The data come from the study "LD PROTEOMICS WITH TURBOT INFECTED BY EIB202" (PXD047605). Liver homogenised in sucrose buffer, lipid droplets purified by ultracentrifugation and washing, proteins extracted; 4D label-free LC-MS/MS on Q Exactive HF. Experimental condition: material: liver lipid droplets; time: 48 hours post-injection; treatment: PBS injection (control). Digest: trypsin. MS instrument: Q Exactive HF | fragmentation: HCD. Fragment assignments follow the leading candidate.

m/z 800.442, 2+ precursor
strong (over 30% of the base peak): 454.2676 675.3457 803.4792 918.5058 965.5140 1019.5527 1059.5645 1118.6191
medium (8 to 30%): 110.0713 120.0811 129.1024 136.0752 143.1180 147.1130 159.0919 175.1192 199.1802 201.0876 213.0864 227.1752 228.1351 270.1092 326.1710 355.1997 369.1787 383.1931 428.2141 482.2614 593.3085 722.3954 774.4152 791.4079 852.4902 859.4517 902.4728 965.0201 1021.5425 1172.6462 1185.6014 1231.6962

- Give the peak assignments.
  120.0811 -> immonium F, 129.1024 -> a2, 175.1192 -> y1, 213.0864 -> int(PD), 270.1092 -> int(GPD), 326.1710 -> int(PDI), 369.1787 -> b4, 383.1931 -> int(GPDI), 454.2676 -> a5, 482.2614 -> b5, 722.3954 -> y13^2+, 803.4792 -> y7, 918.5058 -> y8, 1019.5527 -> y9, 1118.6191 -> y10, 1231.6962 -> y11

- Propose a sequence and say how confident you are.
  1. VGPDIVTDPAFLVTR - 99%

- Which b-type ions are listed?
  b4 and b5.

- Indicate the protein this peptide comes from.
  U3 small nucleolar ribonucleoprotein protein IMP3 (F2P81_000820, A0A6A4TK28), residues 137 to 151 (other genes whose proteins hold it: 2).

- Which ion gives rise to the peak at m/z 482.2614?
  At m/z 482.2614 the ion is b5, which denotes the first 5 residues (VGPDI), charge 1+.